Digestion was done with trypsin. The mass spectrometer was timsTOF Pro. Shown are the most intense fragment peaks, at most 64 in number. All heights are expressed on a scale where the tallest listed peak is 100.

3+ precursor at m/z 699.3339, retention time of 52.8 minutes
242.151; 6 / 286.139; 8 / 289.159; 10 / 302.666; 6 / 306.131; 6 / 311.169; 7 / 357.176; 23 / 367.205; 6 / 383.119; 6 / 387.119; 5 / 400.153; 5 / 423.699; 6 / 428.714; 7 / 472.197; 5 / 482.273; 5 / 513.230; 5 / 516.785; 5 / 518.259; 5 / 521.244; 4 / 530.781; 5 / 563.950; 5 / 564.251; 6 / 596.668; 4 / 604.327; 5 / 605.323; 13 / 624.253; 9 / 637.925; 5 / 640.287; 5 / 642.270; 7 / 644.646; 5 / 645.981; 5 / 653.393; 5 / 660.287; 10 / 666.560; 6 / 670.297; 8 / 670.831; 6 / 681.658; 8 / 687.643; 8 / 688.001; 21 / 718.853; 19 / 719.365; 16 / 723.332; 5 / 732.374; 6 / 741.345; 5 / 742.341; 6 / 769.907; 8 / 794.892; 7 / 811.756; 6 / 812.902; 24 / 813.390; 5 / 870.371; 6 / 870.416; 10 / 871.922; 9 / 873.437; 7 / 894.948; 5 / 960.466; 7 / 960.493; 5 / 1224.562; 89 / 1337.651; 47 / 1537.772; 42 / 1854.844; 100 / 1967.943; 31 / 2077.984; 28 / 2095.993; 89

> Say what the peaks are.
289.16: y2 | 670.30: y5 | 870.37: y7 | 564.25: y10^2+ | 1224.56: y11 | 1337.65: y12 | 718.85: y13^2+ | 1537.77: y14 | 812.90: y15^2+ | 870.42: y16^2+ | 1854.84: y17 | 1967.94: y18 | 242.15: b3 | 357.18: b4 | 472.20: b5 | 660.29: b7 | 642.27: b7-H2O | 741.35: b8-H2O | 2095.99: parent | 286.14: internal GID

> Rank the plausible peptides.
#1 AGIDDSTVLPSGIAEHDENR | 99%